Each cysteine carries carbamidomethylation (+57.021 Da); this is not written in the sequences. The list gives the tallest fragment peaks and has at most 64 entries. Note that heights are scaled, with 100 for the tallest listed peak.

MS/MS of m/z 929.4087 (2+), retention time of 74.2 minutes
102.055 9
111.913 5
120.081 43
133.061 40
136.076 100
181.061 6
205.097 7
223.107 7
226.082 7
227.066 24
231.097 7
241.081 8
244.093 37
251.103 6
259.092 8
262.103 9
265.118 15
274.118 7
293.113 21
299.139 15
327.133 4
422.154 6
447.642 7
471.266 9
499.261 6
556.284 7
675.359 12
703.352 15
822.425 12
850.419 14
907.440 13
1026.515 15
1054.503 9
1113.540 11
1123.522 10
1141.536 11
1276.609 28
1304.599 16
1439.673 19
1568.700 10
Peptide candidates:
#1 DRGGIGFFGFSYYEEN | 99%
Modifications: none; Calculated monoisotopic mass: 1856.8006 Da; From protein: Protein SphX (sphX, P39665); Location: 208-223; Precursor neutral mass: 1856.803 Da; Cleavage: one end was not made by the enzyme
Peak labels: 102.06 -> immonium E, 120.08 -> immonium F, 133.06 -> y1+, 136.08 -> immonium Y, 205.10 -> int. GF, 223.11 -> int. SY-CO, 231.10 -> int. EE-CO, 241.08 -> int. EE-H2O, 244.09 -> y2-H2O+, 251.10 -> int. SY, 259.09 -> int. EE, 262.10 -> y2+, 265.12 -> int. YE-CO, 293.11 -> int. YE, 299.14 -> int. YY-CO, 327.13 -> int. YY, 422.15 -> int. YEE, 471.27 -> a5+, 499.26 -> b5+, 556.28 -> b6+, 675.36 -> a7+, 703.35 -> b7+, 822.43 -> a8+, 850.42 -> b8+, 907.44 -> b9+, 1026.52 -> a10+, 1054.50 -> b10+, 1113.54 -> a11+, 1123.52 -> b11-H2O+, 1141.54 -> b11+, 1276.61 -> a12+, 1304.60 -> b12+

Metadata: Organism of origin: Synechococcus elongatus PCC 7942 = FACHB-805. The sample: strain: PCC 7942; material: isolated thylakoid membranes; genotype: wild type; medium: BG11; treatment: growth light (40 µmol photons m-2 s-1); time: 14 days. The digest was prepared with trypsin. These spectra were measured on Q Exactive.